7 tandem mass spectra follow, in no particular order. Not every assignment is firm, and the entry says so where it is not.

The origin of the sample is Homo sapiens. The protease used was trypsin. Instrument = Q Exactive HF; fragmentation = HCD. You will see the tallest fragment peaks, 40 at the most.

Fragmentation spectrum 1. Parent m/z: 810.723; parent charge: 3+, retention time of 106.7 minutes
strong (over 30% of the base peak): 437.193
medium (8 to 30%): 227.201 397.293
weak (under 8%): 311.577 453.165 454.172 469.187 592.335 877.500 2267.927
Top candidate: unidentified
Neutral mass: 2429.147 Da

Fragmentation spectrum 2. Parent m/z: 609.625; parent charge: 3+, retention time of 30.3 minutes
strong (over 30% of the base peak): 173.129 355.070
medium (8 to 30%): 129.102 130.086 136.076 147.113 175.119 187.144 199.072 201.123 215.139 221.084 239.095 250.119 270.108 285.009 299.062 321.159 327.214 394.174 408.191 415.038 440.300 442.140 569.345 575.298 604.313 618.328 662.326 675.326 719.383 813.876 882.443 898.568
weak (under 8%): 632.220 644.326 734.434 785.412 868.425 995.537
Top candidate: SLNYC[+57.0215]GHIYTPISC[+71.0371]K [medium]
Neutral mass: 1825.853 Da
Fragment annotation:
147.113: y1
321.159: y2
408.191: y3
618.328: y5
719.383: y6
882.443: y7
995.537: y8
675.326: y11++
813.876: y13++
201.123: b2
129.102: y1-H2O
130.086: y1-NH3
173.129: a2
136.076: Y immonium

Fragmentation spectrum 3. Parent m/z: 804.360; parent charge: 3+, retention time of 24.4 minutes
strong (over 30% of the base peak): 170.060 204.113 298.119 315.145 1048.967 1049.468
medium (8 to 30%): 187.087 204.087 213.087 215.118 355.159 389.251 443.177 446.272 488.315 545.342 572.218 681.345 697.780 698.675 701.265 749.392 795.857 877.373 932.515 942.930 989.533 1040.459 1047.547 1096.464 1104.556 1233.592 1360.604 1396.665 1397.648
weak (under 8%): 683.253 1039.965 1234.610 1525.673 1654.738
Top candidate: WQPDTEEEYEDSSGNVVNK[+57.0215]K [very low]; or WQPDTEEEYED[+57.0215]SSGNVVNKK [very low]; or WQPDTEEEYE[+57.0215]DSSGNVVNKK [very low]
Localization is not certain.
Neutral mass: 2410.058 Da
Fragment annotation (best match):
446.272: y3
545.342: y4
989.533: y9
1104.556: y10
1233.592: y11
1396.665: y12
1654.738: y14
942.930: y16++
1048.967: y18++
315.145: b2
1039.965: y18-H2O++
1040.459: y18-NH3++
298.119: b2-NH3
443.177: internal PDTE
572.218: internal PDTEE
701.265: internal PDTEEE
1049.468: y18++ isotope

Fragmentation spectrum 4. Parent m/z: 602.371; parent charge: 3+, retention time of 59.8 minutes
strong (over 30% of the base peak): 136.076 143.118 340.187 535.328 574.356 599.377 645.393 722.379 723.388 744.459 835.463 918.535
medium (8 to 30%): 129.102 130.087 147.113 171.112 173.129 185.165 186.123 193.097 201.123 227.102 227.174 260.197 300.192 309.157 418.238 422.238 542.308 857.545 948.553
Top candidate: [+57.0215]-DLKPPNLLLVAGGTVLK [low]; or DLK[+57.0215]PPNLLLVAGGTVLK [very low]; or D[+57.0215]LKPPNLLLVAGGTVLK [very low]
Localization is not certain.
Neutral mass: 1804.091 Da
Fragment annotation (best match):
147.113: y1
260.197: y2
574.356: y6
645.393: y7
744.459: y8
857.545: y9
599.377: y12++
722.379: b6
835.463: b7
418.238: b7++
948.553: b8
129.102: y1-H2O
130.087: y1-NH3
143.118: internal VA-CO
171.112: internal VA
173.129: internal TV-CO
201.123: internal TV
227.174: internal LL
309.157: internal PPN
422.238: internal PPNL
535.328: internal PPNLL

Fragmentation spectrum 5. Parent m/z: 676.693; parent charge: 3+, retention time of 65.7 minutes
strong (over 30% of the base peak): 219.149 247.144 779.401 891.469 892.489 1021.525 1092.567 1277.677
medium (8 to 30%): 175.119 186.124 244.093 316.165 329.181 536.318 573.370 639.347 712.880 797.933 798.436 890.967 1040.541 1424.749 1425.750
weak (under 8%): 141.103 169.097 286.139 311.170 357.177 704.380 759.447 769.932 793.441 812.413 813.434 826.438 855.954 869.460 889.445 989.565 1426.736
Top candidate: FVADGIFK[+58.0055]AELNEFLTR [low]
Neutral mass: 2027.057 Da
Fragment annotation:
175.119: y1
536.318: y4
779.401: y6
892.489: y7
1021.525: y8
1092.567: y9
1425.750: y11
798.436: y13++
855.954: y14++
891.469: y15++
247.144: b2
186.124: y3-H2O++
704.380: y11-H2O++
219.149: a2
244.093: internal NE
286.139: internal VAD
357.177: internal ELN

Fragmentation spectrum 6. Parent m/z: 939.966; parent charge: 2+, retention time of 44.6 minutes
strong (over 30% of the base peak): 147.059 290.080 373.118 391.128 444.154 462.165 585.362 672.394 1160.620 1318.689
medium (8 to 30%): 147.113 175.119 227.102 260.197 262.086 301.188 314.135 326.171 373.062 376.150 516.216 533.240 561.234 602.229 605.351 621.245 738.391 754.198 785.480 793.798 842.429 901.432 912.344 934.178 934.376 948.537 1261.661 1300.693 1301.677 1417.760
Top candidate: unidentified
Neutral mass: 1877.917 Da

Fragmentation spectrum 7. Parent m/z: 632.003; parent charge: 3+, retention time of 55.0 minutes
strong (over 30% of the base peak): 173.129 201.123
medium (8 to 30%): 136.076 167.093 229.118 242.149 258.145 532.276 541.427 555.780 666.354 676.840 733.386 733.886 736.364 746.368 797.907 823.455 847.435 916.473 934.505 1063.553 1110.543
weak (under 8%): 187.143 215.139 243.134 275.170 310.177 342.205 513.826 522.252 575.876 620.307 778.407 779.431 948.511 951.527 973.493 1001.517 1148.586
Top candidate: SLVEIIEH[+57.0215]GLVDEQQK [medium]
Neutral mass: 1892.987 Da
Fragment annotation:
275.170: y2
532.276: y4
746.368: y6
916.473: y8
1110.543: y9
555.780: y9++
620.307: y10++
676.840: y11++
733.386: y12++
797.907: y13++
847.435: y14++
201.123: b2
258.145: y2-NH3
173.129: a2
215.139: internal EI-CO
229.118: internal VE
243.134: internal EI
342.205: internal LVE
733.886: y12++ isotope